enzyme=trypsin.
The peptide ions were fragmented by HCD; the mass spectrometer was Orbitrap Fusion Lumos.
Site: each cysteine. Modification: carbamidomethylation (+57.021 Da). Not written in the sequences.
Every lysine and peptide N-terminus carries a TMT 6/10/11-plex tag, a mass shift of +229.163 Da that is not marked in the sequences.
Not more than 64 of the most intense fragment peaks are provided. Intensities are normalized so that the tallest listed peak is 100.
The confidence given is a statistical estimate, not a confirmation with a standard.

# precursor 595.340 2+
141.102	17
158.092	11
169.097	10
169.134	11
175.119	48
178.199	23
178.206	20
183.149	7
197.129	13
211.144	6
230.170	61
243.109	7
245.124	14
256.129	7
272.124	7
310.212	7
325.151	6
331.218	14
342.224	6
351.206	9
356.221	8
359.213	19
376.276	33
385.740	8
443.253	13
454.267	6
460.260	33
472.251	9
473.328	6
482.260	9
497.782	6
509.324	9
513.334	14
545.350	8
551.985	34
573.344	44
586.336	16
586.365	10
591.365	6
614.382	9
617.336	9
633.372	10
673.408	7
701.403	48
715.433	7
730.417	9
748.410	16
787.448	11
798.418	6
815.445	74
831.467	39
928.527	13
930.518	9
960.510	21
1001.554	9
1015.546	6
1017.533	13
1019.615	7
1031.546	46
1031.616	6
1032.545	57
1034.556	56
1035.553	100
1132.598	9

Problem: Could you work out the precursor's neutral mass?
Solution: Take the m/z, subtract 1.00728, multiply what remains by 2, and you get 1188.665 Da.

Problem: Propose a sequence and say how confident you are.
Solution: ETIQNLSR (very strong)

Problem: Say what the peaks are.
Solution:
ion	m/z
b5	815.445
intact tag	230.170
y1	175.119
b4	701.403
b3	573.344
y7	831.467
b2	460.260
b1	359.213
parent-H2O 2+	586.336
y2-NH3	245.124
a1	331.218
b6	928.527
a5	787.448
y1-NH3	158.092
y6	730.417
y5	617.336
y4-NH3	472.251
a3	545.350
a4	673.408
b5-NH3	798.418